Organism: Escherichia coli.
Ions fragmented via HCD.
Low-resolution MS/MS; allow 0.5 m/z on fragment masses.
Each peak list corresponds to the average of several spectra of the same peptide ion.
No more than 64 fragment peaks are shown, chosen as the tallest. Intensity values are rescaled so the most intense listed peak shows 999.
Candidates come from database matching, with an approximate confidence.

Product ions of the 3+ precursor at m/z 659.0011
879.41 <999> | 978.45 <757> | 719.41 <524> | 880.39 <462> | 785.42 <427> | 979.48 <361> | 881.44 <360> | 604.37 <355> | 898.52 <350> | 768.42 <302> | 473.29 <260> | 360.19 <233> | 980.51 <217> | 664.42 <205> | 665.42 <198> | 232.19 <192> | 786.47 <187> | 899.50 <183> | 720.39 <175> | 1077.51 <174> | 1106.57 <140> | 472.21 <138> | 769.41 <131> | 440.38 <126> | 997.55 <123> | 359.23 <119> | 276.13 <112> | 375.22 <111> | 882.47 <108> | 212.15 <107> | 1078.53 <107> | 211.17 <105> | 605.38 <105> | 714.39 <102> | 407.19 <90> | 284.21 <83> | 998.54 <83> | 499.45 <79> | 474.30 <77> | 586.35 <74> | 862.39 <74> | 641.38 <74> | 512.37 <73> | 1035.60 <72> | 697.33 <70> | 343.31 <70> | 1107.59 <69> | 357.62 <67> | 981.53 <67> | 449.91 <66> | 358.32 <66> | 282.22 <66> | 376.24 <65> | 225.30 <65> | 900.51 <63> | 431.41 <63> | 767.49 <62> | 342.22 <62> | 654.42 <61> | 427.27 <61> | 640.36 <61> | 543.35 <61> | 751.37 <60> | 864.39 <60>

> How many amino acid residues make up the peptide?
18 residues long.

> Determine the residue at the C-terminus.
That is arginine (R).

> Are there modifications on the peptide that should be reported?
Yes, it bears carbamidomethylation on C12.

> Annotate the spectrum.
y2 +GR = 232.19; y3 +Q = 360.19; y4 +L = 473.29; y5 +M = 604.37; y6 +D = 719.41; y7 +C[Carbamidomethyl] = 879.41; y7 2+ = 440.38; y8 +V = 978.45; y9 +V = 1077.51; b2 +NP = 212.15; b3 +F = 359.23; b4 +I = 472.21; b7 +NAG = 714.39; b8 +A = 785.42; b9 +L = 898.52; b9 2+ = 449.91; b10 +V = 997.55; b10 2+ = 499.45; y7-NH3 = 862.39; b6-NH3 = 640.36; b7-NH3 = 697.33; b8-H2O = 767.49; b8-NH3 = 768.42; y4 isotope = 474.30; y5 isotope = 605.38; y6 isotope = 720.39; b8-NH3 isotope = 769.41; b8 isotope = 786.47; y7 isotope = 880.39; b9 isotope = 899.50; y8 isotope = 979.48; b10 isotope = 998.54; y9 isotope = 1078.53

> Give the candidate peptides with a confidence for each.
NPFINAGALVVC[Carbamidomethyl]DMLQGR [0.99]

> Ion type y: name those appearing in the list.
y2, y3, y4, y5, y6, y7, y8 and y9.